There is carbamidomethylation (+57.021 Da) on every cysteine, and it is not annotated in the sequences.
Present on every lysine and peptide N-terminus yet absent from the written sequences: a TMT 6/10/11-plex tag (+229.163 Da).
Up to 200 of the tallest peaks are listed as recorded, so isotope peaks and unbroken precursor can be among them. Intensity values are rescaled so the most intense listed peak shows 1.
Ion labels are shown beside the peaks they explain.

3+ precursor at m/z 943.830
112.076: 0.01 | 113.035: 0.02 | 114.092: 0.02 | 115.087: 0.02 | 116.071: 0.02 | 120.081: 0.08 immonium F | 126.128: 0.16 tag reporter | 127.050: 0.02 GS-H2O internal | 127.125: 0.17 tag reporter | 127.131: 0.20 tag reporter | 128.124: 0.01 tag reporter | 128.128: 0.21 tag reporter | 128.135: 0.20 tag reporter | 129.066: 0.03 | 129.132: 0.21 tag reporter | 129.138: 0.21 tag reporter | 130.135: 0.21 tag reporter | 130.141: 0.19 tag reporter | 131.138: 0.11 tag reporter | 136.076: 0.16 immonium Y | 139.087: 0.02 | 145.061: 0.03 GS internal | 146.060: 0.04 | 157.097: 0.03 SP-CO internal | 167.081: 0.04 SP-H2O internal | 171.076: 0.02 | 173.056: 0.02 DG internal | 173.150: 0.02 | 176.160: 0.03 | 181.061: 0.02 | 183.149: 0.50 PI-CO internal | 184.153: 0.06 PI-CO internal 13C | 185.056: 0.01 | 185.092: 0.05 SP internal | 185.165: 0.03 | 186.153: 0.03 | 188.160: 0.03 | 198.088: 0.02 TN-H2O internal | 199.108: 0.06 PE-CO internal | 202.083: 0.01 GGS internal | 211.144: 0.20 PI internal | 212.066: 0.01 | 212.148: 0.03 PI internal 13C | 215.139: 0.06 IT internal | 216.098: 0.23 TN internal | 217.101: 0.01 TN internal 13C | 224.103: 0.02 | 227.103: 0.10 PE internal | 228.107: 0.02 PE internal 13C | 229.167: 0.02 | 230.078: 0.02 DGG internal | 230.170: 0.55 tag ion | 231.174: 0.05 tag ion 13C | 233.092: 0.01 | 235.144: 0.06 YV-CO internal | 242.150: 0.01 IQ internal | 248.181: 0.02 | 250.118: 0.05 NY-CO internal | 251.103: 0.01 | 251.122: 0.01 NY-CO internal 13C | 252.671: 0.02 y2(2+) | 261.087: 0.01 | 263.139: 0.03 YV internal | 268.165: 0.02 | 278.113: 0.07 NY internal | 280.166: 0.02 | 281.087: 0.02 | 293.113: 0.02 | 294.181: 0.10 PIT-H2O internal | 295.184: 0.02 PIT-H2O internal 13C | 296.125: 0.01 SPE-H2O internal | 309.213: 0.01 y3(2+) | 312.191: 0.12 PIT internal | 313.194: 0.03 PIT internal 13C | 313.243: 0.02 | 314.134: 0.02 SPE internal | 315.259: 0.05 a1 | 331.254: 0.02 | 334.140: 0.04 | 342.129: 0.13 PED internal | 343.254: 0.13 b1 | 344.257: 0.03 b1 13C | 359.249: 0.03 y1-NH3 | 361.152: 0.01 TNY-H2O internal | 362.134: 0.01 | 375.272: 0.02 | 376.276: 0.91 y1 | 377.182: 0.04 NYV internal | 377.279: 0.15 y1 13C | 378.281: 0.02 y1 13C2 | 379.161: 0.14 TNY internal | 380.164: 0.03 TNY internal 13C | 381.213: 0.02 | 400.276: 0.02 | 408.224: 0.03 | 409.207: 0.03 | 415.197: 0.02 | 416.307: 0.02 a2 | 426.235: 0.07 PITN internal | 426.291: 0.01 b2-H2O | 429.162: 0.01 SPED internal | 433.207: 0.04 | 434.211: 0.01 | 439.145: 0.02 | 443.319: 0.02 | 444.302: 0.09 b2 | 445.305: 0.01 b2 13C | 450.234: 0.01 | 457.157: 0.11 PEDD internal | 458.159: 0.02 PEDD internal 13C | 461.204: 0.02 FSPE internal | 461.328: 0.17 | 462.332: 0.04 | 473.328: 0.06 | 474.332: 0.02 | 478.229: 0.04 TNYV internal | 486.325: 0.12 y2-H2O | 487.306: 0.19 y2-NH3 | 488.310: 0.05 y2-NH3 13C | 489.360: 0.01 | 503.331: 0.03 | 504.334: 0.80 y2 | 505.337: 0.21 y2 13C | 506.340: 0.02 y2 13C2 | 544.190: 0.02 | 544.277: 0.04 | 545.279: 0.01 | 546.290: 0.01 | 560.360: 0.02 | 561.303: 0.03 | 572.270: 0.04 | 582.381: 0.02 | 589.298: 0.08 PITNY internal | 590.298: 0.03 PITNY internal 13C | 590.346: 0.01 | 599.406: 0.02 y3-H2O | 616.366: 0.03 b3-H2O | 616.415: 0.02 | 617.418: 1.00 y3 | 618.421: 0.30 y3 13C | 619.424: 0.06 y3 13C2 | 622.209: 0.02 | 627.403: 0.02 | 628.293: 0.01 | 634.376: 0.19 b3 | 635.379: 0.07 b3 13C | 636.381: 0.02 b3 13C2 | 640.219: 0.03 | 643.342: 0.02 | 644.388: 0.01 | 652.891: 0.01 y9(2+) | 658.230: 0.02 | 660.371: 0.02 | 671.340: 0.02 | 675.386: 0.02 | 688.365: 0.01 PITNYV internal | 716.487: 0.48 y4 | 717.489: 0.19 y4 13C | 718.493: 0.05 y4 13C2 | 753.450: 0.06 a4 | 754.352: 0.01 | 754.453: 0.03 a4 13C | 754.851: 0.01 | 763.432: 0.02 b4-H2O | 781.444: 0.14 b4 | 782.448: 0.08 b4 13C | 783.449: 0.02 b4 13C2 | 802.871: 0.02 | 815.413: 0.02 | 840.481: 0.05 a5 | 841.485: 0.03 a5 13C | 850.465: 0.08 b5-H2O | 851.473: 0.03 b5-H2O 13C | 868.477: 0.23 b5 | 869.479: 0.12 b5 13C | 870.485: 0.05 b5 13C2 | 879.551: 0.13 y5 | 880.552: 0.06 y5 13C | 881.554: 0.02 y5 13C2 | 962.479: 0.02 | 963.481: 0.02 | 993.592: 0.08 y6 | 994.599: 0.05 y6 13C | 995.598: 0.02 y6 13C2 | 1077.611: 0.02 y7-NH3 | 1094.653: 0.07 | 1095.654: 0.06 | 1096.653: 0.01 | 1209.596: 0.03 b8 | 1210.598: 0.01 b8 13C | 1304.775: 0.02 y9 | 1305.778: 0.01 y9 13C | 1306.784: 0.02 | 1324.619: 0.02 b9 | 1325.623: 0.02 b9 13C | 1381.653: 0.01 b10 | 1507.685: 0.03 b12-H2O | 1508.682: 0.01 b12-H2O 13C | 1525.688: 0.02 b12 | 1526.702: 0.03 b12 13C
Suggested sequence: LTW[+3.9949]FSPEDDGGSPITNYVIQK 0.90
Chemical formula: C123[13C]8H199N27[15N]2O40; Calculated mass: 2828.4638 Da; Intensity explained: 87%; Bond coverage: 15 of 20; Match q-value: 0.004; Observed mass: 2828.468 Da

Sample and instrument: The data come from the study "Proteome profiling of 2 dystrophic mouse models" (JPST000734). The sample was taken from Mus musculus. Experimental condition: strain: C57BL/6 background; material: tibialis anterior muscle; health: mixed: healthy and Duchenne muscular dystrophy models; time: 16 weeks of age; multiplexed genotypes: wild type, mdx, mdx52 (3 mice each); fraction: IEF fraction 17. Enzymatic digestion was performed using trypsin. Tandem mass spectra were obtained on Q Exactive by means of HCD fragmentation.